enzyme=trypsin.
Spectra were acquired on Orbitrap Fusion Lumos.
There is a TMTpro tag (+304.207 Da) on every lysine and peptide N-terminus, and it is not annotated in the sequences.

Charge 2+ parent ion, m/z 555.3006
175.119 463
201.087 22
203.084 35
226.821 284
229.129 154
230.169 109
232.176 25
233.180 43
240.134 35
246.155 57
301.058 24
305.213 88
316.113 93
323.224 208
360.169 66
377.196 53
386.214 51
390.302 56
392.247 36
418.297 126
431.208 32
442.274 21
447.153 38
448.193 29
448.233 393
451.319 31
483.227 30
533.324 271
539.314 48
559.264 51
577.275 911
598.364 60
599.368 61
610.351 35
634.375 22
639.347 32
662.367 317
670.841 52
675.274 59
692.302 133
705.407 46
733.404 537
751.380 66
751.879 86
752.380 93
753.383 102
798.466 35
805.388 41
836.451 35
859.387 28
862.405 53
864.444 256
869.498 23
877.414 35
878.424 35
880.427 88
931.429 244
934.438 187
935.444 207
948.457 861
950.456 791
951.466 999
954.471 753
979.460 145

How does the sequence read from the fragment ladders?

The 2+ precursor ion, m/z 555.3006, has neutral mass 1108.587 Da.

y ladder (C-terminus first), start = water + proton (19.018):
y1 175.119: +156.101 = R
y2 246.155: +71.036 = A
y3 377.196: +131.041 = M
y4 448.233: +71.037 = A
y5 577.275: +129.042 = E
y6 692.302: +115.027 = D
Going from the last y ion to the whole peptide (MH+): 417.29 = L/I with the terminal +304.21

b-ion series, N-terminus onward, starting at 1.007 (a proton):
b1 418.297: +417.290 = L/I with the terminal +304.21
b2 533.324: +115.027 = D
b3 662.367: +129.043 = E
b4 733.404: +71.037 = A
b5 864.444: +131.040 = M
What remains between the final b ion and the whole peptide (MH+, less water)? 227.14 = maybe A + R, or L/I + N, or Q + V; order not shown

Assigned peptide LDEAMAR, theoretical mass 1108.587 Da. Note that the steps do not separate L from I.

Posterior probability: 0.99
Peak annotations: 175.12 (y1) | 246.16 (y2) | 377.20 (y3) | 448.23 (y4) | 577.28 (y5) | 692.30 (y6) | 418.30 (b1) | 533.32 (b2) | 662.37 (b3) | 733.40 (b4) | 864.44 (b5) | 229.13 (y2-17) | 360.17 (y3-17) | 431.21 (y4-17) | 559.26 (y5-18) | 675.27 (y6-17) | 390.30 (a1) | 634.38 (a3) | 705.41 (a4) | 836.45 (a5) | 316.11 (internal DEA) | 447.15 (internal DEAM) | 305.21 (whole tag)